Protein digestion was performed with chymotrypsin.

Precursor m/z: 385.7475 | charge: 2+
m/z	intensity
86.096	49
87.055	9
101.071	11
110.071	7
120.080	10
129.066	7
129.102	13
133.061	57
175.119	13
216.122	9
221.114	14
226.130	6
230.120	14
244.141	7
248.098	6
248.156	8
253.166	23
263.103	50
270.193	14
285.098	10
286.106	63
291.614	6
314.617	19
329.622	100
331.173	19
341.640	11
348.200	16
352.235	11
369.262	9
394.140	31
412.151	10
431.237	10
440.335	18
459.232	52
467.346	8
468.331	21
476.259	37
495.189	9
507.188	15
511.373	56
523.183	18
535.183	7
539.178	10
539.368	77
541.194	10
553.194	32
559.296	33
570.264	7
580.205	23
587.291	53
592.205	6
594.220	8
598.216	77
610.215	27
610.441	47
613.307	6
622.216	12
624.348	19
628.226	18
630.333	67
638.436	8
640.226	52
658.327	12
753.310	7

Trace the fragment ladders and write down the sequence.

The precursor m/z of 385.7475 at charge 2+ translates to a neutral mass of 769.480 Da.

b ions in order from the N-terminus, measured from a proton (1.007):
b2 270.193: +269.186 = a mass that would fit L/I + R
b3 369.262: +99.069 = V
b4 468.331: +99.069 = V
b5 539.368: +71.037 = A
b6 638.436: +99.068 = V
Interval from the last b ion to the full peptide (MH+ less H2O): 114.04 = N

Result: <gap 269.186>VVAVN, incomplete where a mass is shown.

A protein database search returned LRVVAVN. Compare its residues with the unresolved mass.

LR weighs 269.185, for the gap of 269.186.
Whole peptide: calculated 769.481 Da, measured 769.480.

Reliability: probable
Annotation:
539.368: b5
133.061: y1
511.373: a5
86.096: imm(L/I)
610.441: a6
253.166: b2-NH3
468.331: b4
440.335: a4
270.193: b2
352.235: b3-NH3
87.055: imm(N)
369.262: b3
638.436: b6